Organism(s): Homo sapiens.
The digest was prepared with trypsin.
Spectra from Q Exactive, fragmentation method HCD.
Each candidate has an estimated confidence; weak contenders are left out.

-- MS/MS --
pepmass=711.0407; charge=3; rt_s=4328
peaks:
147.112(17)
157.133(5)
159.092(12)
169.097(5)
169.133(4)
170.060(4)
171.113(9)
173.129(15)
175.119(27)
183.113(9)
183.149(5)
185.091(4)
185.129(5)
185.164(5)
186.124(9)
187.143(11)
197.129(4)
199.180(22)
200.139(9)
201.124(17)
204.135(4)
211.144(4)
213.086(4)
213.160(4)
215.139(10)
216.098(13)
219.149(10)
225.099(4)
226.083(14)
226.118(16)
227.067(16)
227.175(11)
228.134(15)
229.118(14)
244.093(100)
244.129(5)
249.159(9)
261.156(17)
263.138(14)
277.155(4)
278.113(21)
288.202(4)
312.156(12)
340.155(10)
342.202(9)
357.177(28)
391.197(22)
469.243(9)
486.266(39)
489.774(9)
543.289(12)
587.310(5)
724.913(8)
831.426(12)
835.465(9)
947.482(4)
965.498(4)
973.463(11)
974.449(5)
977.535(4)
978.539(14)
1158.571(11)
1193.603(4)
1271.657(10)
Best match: DQLIYNLLK(+57.02)EEQTPQNK
Probability correct: 90%
Not ruled out: nothing close
Cleavages seen: 10 of 16 | Protein: L-lactate dehydrogenase A chain (LDHA, P00338) | Location: 6-22 | Protein's organism: Homo sapiens | Measured neutral mass: 2130.100 Da | Order taken from the database: D1-Q2, Y5-L7, E10-Q12, P14-Q15
Assignments:
- 147.11: y1
- 199.18: int LI-28
- 200.14: int NL-28
- 216.10: a2
- 226.08: b2-18
- 226.12: int PQ
- 227.07: b2-17
- 227.18: int LI
- 228.13: int NL
- 244.09: b2
- 244.13: y2-17
- 249.16: int IY-28
- 261.16: y2
- 277.16: int IY
- 278.11: int YN
- 357.18: b3
- 391.20: int IYN
- 469.24: y4-17
- 486.27: y4
- 587.31: y5
- 831.43: y13^2
- 973.46: y8
- 1158.57: y9
- 1271.66: y10